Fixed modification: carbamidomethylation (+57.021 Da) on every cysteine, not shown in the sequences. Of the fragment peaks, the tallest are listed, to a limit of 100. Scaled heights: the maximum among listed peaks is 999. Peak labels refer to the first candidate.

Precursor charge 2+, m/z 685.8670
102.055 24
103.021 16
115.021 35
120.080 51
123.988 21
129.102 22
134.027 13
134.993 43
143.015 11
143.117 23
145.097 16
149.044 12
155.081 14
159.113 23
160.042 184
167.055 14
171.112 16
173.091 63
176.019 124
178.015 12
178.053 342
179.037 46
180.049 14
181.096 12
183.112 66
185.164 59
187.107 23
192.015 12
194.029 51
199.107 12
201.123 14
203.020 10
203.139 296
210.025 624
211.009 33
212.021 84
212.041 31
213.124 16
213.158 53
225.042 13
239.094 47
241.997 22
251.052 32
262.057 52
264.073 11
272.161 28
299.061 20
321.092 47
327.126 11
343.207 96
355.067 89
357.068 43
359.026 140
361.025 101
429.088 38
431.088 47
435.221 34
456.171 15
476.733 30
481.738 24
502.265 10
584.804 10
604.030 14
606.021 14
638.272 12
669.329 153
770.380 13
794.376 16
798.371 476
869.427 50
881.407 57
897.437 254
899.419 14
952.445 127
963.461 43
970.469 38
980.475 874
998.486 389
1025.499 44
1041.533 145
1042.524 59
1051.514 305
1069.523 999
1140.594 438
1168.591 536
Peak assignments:
mz,ion
203.139,y2+
187.107,b2+
343.207,b3+
669.329,b6+
798.371,b7+
897.437,b8+
998.486,b9+
1069.523,b10+
1168.591,b11+
584.804,b11++
980.475,b9-H2O+
1051.514,b10-H2O+
159.113,a2+
770.380,a7+
1041.533,a10+
1140.594,a11+
143.117,internal AV-CO
145.097,internal TA-CO
155.081,internal TA-H2O
171.112,internal AV
173.091,internal TA
183.112,internal VT-H2O
185.164,internal VL-CO
201.123,internal VT
213.158,internal VL
272.161,internal VTA
327.126,internal PND
456.171,internal PNDE
102.055,imm(E)
Sequences that fit:
1. SVRPNDEVTAVLA | near certain
Elemental formula: C58H99N17O21; Calculated monoisotopic mass: 1369.7201 Da; Mass error: -0.5 ppm; Intensity explained: 63%; Observed mass: 1369.719 Da; Peptide ends: one end was not made by the enzyme; Order taken from the database: S1-V2, P4-D6, L12-A13

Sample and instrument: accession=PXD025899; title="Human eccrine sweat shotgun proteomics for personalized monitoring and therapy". In terms of species, the sample is from Homo sapiens. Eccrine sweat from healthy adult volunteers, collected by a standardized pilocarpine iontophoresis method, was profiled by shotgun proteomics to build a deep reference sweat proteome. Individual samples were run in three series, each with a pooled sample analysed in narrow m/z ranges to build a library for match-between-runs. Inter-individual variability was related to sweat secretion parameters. Experimental condition: material: eccrine sweat; clinical group: healthy. Proteins were proteolysed with trypsin. The instrument used was Q Exactive Plus. Fragments with a clear isotope pattern were recalculated as singly charged ions.